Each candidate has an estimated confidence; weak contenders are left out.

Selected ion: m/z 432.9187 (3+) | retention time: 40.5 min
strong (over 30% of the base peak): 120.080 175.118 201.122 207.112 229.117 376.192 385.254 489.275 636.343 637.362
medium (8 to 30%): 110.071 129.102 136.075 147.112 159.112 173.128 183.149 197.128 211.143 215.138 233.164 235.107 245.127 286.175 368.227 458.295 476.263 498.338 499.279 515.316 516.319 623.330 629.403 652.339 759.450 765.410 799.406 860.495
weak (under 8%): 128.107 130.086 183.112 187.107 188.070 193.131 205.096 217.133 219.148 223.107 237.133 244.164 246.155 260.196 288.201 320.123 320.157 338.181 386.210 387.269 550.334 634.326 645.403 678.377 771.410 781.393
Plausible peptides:
- VTVHTNFLPLR - 99%
Modifications: none | Calculated mass: 1295.7350 Da | Error: -0.6 ppm | Intensity explained: 48% | Cleavages seen: 9 of 10 | Precursor neutral mass: 1295.734 Da | Residues whose order the peaks leave open: V1-T2
Peak assignments: {"immonium F": 120.080, "b2": 201.122, "y3": 385.254, "y1": 175.118, "immonium H": 110.071, "y7": 860.495, "a2": 173.128, "b7": 799.406, "b6": 652.339, "y8^2": 499.279, "int(LP)": 211.143, "y4": 498.338, "int(LP-CO)": 183.149, "y6": 759.450, "y3-NH3": 368.227, "a7": 771.410, "int(VH)": 237.133, "y2": 288.201, "y3^2": 193.131, "b2-H2O": 183.112, "int(TVH)": 338.181, "y5": 645.403, "b6-H2O": 634.326, "b7-H2O": 781.393}

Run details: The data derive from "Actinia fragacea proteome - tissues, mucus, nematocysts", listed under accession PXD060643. Species of origin: Actinia fragacea. SDT lysis with sonication (tissues homogenised), FASP with trypsin digestion, C18 desalting; nano-LC-MS/MS on PepMap C18 column, Q Exactive HF, positive mode, data-dependent top-15 acquisition. Sample details: extract: SDT buffer protein extract, trypsin digest. Proteins were digested with trypsin. Mass spectrometer Q Exactive HF, fragmentation HCD.